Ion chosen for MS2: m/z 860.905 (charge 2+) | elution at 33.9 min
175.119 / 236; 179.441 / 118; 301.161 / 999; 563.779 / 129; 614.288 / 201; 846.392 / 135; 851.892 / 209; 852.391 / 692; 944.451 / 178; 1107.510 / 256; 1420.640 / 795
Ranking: {"SGRPSEYGSHLNSSSR": "90%"}
Mods: none
Theoretical neutral mass: 1719.7925 Da
Share of listed intensity explained: 90%
Cleavages seen: 4 of 15
Protein: Leucine rich repeat (in FLII) interacting protein 1 (Lrrfip1, A0A087WSF5)
Organism: Mus musculus
Observed mass: 1719.795 Da
Peak labels:
301.161,b3+
1420.640,y13+
852.391,precursor-NH3++
1107.510,y10+
175.119,y1+
851.892,precursor-H2O++
614.288,b6+
944.451,y9+

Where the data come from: The analysed material came from Mus musculus. Sample conditions: material: whole brain lysate immunoprecipitate; treatment: anti-Gαo IP, GDP; dose: 100 µM nucleotide; extract: gel plug in-gel tryptic digest. Digested with trypsin. Note that the instrument was Q Exactive Plus.